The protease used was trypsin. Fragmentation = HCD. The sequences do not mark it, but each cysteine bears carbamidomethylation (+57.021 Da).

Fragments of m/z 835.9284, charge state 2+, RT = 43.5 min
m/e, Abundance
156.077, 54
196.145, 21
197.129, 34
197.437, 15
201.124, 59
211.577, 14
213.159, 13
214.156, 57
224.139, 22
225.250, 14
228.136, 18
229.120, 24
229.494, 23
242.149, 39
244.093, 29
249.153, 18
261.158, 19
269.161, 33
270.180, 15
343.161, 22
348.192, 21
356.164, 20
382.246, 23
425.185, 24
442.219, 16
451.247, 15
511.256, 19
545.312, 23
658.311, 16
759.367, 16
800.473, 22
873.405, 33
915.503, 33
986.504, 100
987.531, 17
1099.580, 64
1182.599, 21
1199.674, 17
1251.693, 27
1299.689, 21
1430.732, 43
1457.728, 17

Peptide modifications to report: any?
Yes. Modification list: cyclisation to pyroglutamate on the N-terminus and oxidation on M3.

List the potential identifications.
[Gln->pyro-Glu]-QLM[Oxidation]SLIINTFYSNK (0.99)

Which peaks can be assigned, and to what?
a2	197.129
y2	261.158
y3	348.192
y4	511.256
y5	658.311
y6	759.367
y7	873.405
y8	986.504
y9	1099.580
y11	1299.689

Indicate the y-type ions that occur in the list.
y2, y3, y4, y5, y6, y7, y8, y9 and y11.

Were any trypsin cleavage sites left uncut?
No missed cleavages.